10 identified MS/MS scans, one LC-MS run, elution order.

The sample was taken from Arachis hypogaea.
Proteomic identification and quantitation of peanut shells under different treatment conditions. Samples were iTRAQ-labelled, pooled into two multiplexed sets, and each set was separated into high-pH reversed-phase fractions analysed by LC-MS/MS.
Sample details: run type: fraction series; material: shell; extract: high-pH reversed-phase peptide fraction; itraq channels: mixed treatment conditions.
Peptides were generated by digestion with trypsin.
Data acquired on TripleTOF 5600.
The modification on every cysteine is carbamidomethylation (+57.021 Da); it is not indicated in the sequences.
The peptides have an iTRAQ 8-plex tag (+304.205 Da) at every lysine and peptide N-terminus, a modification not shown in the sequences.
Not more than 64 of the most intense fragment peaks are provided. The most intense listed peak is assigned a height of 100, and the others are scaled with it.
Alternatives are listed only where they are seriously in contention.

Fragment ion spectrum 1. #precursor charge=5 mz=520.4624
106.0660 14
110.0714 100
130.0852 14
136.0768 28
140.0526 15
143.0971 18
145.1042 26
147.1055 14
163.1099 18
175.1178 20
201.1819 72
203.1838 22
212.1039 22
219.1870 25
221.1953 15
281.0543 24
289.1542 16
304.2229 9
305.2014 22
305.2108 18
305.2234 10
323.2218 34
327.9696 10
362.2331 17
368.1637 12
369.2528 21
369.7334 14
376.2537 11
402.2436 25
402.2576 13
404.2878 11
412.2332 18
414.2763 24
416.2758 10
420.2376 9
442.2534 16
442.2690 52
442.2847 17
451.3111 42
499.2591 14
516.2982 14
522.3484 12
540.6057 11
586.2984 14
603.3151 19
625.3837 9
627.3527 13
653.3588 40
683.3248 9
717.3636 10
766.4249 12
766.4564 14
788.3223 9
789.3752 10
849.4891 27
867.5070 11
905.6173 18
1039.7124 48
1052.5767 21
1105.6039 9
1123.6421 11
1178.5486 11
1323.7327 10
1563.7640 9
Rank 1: HPNITQGAETHEYVNSNLNR
Certainty: 0.99
Molecular formula: C103[13C]7H172N35[15N]O37; Calculated monoisotopic mass: 2597.2889 Da; Bond coverage: 11 of 19
Annotated peaks:
110.0714 immonium H
136.0768 immonium Y
175.1178 y1
305.2108 cleaved tag
402.2436 y3
414.2763 a1
442.2690 b1
499.2591 y4-NH3
516.2982 y4
540.6057 b12+++
586.2984 y5-NH3
603.3151 y5
625.3837 a3
653.3588 b3
717.3636 y6
766.4564 b4
849.4891 b5-H2O
867.5070 b5
1052.5767 b7
1105.6039 b8-H2O

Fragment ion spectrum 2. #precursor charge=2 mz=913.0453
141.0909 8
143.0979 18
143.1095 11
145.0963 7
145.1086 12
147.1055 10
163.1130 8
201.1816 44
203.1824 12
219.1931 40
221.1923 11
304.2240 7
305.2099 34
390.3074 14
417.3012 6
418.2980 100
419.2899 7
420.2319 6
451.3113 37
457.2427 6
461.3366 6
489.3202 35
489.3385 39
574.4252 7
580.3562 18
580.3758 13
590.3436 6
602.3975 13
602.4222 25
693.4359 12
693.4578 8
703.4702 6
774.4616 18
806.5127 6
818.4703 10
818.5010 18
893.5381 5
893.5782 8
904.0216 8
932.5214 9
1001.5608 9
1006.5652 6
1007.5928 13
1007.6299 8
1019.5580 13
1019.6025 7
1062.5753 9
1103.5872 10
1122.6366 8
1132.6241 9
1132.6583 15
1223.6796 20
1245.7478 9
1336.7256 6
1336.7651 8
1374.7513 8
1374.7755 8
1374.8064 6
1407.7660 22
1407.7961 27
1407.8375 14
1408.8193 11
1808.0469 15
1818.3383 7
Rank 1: IALTDNSIIEK
Certainty: 0.99
Molecular formula: C67[13C]14H141N19[15N]2O25; Calculated monoisotopic mass: 1824.0818 Da; Bond coverage: 10 of 10
Annotated peaks:
390.3074 a1
418.2980 b1
451.3113 y1
461.3366 a2
489.3385 b2
574.4252 a3
580.3562 y2
602.4222 b3
693.4359 y3
703.4702 b4
818.5010 b5
893.5782 y5
932.5214 b6
1001.5608 b7-H2O
1007.5928 y6
1019.5580 b7
1122.6366 y7
1132.6583 b8
1223.6796 y8
1245.7478 b9
1336.7651 y9
1374.7755 b10
1407.7961 y10

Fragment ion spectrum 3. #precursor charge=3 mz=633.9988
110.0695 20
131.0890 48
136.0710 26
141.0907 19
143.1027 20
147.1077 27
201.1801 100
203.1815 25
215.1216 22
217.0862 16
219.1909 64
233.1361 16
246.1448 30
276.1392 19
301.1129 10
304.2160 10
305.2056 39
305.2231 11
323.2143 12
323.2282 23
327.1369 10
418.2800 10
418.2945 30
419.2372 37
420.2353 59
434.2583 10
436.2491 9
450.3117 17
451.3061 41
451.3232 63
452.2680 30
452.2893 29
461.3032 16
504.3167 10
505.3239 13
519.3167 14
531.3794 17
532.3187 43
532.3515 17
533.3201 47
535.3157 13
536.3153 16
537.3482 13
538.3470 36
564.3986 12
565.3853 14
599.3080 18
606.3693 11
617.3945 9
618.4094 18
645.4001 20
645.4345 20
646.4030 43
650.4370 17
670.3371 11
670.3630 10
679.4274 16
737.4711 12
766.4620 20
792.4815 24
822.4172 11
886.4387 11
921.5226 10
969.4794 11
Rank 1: FM(ox)ATDTFSDLK
Certainty: 0.90
Molecular formula: C71[13C]14H134N18[15N]2O26S; Calculated monoisotopic mass: 1898.9909 Da; Bond coverage: 8 of 10
Annotated peaks:
451.3232 y1
452.2893 b1
564.3986 y2
599.3080 b2
670.3630 b3
679.4274 y3
766.4620 y4
886.4387 b5
969.4794 b6-H2O

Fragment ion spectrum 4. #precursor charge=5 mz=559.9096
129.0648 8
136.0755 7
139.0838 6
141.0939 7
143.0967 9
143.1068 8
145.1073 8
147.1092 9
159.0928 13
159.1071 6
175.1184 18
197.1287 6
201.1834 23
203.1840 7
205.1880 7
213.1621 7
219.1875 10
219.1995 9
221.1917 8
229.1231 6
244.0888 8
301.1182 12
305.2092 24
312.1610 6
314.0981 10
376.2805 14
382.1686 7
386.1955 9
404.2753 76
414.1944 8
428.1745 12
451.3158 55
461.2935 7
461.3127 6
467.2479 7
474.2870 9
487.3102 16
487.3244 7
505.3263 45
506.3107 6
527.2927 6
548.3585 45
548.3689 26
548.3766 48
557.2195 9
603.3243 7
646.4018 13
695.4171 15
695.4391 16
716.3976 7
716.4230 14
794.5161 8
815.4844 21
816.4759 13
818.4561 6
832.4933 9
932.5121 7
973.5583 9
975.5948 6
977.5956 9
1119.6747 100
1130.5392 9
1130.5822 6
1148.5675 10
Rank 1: VTPSGADESVEIGAGDLVVFPK
Certainty: 0.90
Molecular formula: C111[13C]14H203N29[15N]2O40; Calculated monoisotopic mass: 2794.5214 Da; Bond coverage: 7 of 21
Annotated peaks:
305.2092 cleaved tag
376.2805 a1
404.2753 b1
428.1745 int(PSGAD)
451.3158 y1
487.3244 b2-H2O
505.3263 b2
548.3689 y2
557.2195 int(PSGADE)
695.4391 y3
794.5161 y4
815.4844 y13-H2O++
932.5121 parent+++
1148.5675 b9

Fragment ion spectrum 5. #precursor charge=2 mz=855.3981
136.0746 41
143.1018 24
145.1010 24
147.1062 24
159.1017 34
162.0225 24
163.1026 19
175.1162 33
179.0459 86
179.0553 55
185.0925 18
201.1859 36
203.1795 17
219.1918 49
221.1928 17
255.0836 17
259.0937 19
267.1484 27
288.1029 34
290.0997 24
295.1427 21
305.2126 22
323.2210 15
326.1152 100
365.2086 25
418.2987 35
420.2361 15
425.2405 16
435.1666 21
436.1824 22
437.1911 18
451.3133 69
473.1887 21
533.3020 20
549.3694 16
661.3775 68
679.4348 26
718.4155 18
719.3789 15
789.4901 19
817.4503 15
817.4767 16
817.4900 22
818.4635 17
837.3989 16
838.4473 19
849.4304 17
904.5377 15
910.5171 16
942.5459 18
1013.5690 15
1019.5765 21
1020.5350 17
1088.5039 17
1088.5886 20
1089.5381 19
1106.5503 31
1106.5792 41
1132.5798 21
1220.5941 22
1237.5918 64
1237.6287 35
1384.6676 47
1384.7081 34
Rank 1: LQDGVSDSMFFC
Certainty: 0.99
Molecular formula: C67[13C]7H112N17[15N]O24S2; Calculated monoisotopic mass: 1708.7743 Da; Bond coverage: 8 of 11; From protein: Protein argonaute (Ahy_A04g021608, A0A445DKV8); Residues: 915-926
Annotated peaks:
179.0459 y1
290.0997 int(SDS)
305.2126 cleaved tag
326.1152 y2
418.2987 b1
473.1887 y3
661.3775 b3
718.4155 b4
817.4767 b5
1089.5381 b8-NH3
1106.5503 b8
1220.5941 b9-NH3
1237.5918 b9
1384.6676 b10

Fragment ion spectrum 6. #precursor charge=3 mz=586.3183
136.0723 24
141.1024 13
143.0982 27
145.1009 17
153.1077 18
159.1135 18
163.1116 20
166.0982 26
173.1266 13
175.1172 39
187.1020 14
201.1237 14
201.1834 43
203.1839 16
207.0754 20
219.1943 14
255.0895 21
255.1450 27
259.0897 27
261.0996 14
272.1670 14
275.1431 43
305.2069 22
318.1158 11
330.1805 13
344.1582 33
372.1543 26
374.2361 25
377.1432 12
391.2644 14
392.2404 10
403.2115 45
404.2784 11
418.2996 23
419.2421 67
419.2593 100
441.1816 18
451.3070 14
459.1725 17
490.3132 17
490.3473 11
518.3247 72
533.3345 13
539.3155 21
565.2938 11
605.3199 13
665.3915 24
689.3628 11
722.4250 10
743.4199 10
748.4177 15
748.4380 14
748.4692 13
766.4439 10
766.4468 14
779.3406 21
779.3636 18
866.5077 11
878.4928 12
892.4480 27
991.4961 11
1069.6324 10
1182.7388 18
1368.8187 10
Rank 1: NVFTVINFDMPR
Certainty: 0.99
Molecular formula: C73[13C]7H125N20[15N]O21S; Calculated monoisotopic mass: 1755.9285 Da; Bond coverage: 9 of 11
Annotated peaks:
175.1172 y1
255.1450 y2-NH3
272.1670 y2
377.1432 int(NFD)
391.2644 a1
403.2115 y3
419.2593 b1
518.3247 b2
665.3915 b3
748.4380 b4-H2O
766.4439 b4
779.3406 y6
892.4480 y7
991.4961 y8

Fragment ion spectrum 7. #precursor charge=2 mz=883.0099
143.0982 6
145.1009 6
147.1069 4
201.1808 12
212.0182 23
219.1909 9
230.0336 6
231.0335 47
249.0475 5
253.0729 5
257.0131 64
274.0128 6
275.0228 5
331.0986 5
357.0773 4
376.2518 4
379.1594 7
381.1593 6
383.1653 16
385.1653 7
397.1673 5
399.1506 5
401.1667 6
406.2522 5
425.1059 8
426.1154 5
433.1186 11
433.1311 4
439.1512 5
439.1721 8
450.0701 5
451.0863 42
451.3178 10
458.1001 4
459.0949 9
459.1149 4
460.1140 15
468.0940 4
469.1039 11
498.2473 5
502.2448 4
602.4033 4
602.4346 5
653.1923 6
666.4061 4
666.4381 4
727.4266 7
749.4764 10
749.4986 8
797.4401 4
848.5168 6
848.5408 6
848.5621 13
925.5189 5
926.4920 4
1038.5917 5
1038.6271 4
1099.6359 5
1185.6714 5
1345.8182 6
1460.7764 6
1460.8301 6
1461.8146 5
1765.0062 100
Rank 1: TFLMQIFEK
Certainty: 0.90
Molecular formula: C69[13C]14H133N17[15N]2O20S; Calculated monoisotopic mass: 1764.0105 Da; Bond coverage: 7 of 8
Annotated peaks:
406.2522 b1
451.3178 y1
666.4061 b3
727.4266 y3
797.4401 b4
925.5189 b5
1038.5917 b6
1185.6714 b7
1765.0062 parent

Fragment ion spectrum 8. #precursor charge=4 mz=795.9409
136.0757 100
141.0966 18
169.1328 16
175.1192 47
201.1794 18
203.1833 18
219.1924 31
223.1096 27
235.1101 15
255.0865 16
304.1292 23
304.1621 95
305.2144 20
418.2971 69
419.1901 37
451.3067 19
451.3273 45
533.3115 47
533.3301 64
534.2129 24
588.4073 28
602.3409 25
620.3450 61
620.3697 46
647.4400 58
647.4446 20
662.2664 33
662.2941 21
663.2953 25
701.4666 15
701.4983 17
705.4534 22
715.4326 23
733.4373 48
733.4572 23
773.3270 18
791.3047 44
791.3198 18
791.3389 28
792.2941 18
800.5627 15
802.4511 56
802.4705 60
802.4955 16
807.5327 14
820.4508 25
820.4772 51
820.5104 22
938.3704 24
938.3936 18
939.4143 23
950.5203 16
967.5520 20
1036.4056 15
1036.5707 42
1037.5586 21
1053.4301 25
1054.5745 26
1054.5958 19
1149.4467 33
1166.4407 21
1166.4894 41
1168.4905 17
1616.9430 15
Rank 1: LLGLVTQTSVYHWSIEGESEPVK
Certainty: 0.90
Molecular formula: C131[13C]14H230N34[15N]2O43; Calculated monoisotopic mass: 3179.7328 Da; Bond coverage: 7 of 22
Annotated peaks:
136.0757 immonium Y
305.2144 cleaved tag
418.2971 b1
451.3273 y1
588.4073 b3
647.4400 y3
701.4983 b4
800.5627 b5
1616.9430 b12

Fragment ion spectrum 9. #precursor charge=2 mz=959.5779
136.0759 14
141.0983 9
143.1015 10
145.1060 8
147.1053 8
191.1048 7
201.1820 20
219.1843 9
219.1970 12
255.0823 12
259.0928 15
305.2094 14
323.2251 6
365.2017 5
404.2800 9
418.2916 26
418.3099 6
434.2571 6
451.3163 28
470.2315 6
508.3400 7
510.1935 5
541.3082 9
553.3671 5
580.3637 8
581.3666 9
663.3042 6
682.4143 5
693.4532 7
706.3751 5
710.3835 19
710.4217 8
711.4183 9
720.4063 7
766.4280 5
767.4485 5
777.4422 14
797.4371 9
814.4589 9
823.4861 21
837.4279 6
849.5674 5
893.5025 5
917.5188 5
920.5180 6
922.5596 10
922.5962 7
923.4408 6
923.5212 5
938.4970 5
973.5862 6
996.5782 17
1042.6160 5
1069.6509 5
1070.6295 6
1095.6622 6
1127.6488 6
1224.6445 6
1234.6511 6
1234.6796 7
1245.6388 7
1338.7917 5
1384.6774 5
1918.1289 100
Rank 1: LYEIVFGVLEK
Certainty: 0.99
Molecular formula: C78[13C]14H148N18[15N]2O23; Calculated monoisotopic mass: 1917.1437 Da; Bond coverage: 7 of 10; From protein: SH3 domain-containing protein (Ahy_B03g064569, A0A444ZZW2); Residues: 243-253
Annotated peaks:
136.0759 immonium Y
418.2916 b1
451.3163 y1
553.3671 a2
580.3637 y2
581.3666 b2
682.4143 a3
693.4532 y3
823.4861 b4
922.5596 b5
1095.6622 y7
1338.7917 b9

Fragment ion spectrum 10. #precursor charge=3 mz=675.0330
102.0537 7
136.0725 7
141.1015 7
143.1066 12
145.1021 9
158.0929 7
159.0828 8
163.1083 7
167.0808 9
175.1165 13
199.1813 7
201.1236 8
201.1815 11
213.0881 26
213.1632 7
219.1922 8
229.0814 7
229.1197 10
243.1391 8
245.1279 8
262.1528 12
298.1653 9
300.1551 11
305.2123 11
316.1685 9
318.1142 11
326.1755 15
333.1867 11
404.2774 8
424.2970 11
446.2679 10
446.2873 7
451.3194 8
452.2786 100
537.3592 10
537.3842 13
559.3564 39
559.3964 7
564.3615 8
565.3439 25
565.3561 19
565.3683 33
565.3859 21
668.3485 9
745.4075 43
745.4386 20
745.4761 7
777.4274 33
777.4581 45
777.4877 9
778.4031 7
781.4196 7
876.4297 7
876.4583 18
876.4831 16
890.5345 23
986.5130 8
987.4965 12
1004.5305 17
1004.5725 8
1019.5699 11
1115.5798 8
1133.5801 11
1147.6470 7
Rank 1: FLPDIEQMADLLASR
Certainty: 0.99
Molecular formula: C83[13C]7H147N22[15N]O27S; Calculated monoisotopic mass: 2022.0763 Da; Bond coverage: 12 of 14
Annotated peaks:
102.0537 immonium E
158.0929 y1-NH3
175.1165 y1
201.1236 int(DI-CO)
213.0881 int(PD)
229.1197 int(DI)
245.1279 y2-NH3
262.1528 y2
300.1551 int(ADL)
305.2123 cleaved tag
318.1142 int(MAD)
333.1867 y3
446.2679 y4
452.2786 b1
559.3564 y5
565.3683 b2
745.4075 y7
777.4581 b4
876.4583 y8
890.5345 b5
986.5130 y9-H2O
987.4965 y9-NH3
1004.5305 y9
1019.5699 b6
1133.5801 y10
1147.6470 b7